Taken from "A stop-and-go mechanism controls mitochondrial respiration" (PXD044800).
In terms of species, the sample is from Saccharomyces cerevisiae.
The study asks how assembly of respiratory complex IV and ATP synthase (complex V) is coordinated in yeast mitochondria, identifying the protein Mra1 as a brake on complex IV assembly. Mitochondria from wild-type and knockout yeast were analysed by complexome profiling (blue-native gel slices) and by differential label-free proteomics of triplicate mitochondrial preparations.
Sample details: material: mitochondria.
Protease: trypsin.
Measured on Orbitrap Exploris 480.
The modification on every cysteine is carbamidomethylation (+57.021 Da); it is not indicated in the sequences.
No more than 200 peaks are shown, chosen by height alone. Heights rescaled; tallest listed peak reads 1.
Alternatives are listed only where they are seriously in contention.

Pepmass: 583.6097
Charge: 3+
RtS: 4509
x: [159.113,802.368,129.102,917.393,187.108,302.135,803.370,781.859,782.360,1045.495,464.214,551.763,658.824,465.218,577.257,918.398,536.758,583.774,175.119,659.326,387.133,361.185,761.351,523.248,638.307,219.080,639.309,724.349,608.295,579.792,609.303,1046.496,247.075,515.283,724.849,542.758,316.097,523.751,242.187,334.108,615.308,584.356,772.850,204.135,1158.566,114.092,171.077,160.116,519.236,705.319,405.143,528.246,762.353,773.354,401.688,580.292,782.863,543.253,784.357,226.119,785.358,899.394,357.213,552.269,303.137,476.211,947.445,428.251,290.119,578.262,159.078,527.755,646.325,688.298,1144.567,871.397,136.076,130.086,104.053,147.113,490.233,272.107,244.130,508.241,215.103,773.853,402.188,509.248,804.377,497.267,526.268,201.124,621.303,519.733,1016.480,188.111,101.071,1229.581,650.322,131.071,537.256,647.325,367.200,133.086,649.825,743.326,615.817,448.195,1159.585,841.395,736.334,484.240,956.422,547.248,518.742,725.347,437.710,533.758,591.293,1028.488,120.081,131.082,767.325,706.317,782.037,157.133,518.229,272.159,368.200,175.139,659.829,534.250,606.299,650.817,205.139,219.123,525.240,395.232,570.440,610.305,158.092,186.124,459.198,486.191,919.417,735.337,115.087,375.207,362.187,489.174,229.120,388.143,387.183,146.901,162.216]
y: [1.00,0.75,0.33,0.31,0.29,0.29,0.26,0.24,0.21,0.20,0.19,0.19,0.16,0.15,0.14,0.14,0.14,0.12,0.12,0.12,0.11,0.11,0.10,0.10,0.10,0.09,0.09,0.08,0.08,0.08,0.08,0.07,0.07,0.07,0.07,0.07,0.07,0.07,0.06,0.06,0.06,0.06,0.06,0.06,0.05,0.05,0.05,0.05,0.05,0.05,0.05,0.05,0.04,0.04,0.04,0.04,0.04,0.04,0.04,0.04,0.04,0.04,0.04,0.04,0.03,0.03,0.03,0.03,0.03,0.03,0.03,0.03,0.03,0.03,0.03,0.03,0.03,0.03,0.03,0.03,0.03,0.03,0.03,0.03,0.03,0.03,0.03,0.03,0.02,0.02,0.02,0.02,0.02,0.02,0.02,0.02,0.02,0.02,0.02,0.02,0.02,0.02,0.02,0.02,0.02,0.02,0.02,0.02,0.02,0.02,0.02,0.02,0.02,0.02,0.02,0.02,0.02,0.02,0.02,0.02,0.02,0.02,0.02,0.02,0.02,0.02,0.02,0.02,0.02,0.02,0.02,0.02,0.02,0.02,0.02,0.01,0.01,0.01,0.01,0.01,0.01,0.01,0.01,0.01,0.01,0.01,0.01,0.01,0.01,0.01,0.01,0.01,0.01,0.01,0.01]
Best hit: SVDMSALKDPQTDADR
Confidence in the match: 99%
Next best: none
Mods: none
Molecular formula: C70H117N21O29S
Error: +1.5 ppm
Intensity explained: 65%
Cleavages seen: 13 of 15
Protein match: Cytochrome b-c1 complex subunit Rieske, mitochondrial (RIP1, P08067)
Organism: Saccharomyces cerevisiae
Peptide ends: one end was not made by the enzyme
Residues whose order the peaks leave open: S1-V2, A14-D15
Labelled peaks:
101.07  imm Q
104.05  imm M
131.08  int SA-CO
158.09  y1-NH3
159.08  int SA
159.11  a2
160.12  a2 isotope
175.12  y1
187.11  b2
188.11  b2 isotope
215.10  int VD
219.08  int MS
226.12  int PQ
242.19  int LK
244.13  int KD
247.08  int DM
272.11  int MSA-H2O
272.16  int SAL
290.12  int MSA
302.14  b3
303.14  b3 isotope
316.10  int DMS-H2O
334.11  int DMS
357.21  int LKD
361.19  y3
362.19  y3 isotope
401.69  y7++
402.19  y7++ isotope
405.14  int DMSA
428.25  int ALKD
459.20  y8++
476.21  y4
523.25  y9++
523.75  y9++ isotope
577.26  y5
578.26  y5 isotope
579.79  y10++
580.29  y10++ isotope
606.30  y11-H2O++
615.31  y11++
649.83  y12-H2O++
650.32  y12-NH3++
658.82  y12++
659.33  y12++ isotope
659.83  y12++ 2nd isotope
688.30  y6-NH3
705.32  y6
706.32  y6 isotope
724.35  y13++
724.85  y13++ isotope
725.35  y13++ 2nd isotope
772.85  y14-H2O++
773.35  y14-H2O++ isotope
773.85  y14-H2O++ 2nd isotope
781.86  y14++
782.36  y14++ isotope
782.86  y14++ 2nd isotope
784.36  y7-H2O
785.36  y7-H2O isotope
802.37  y7
803.37  y7 isotope
804.38  y7 2nd isotope
899.39  y8-H2O
917.39  y8
918.40  y8 isotope
947.45  b9
1045.50  y9
1046.50  y9 isotope
1158.57  y10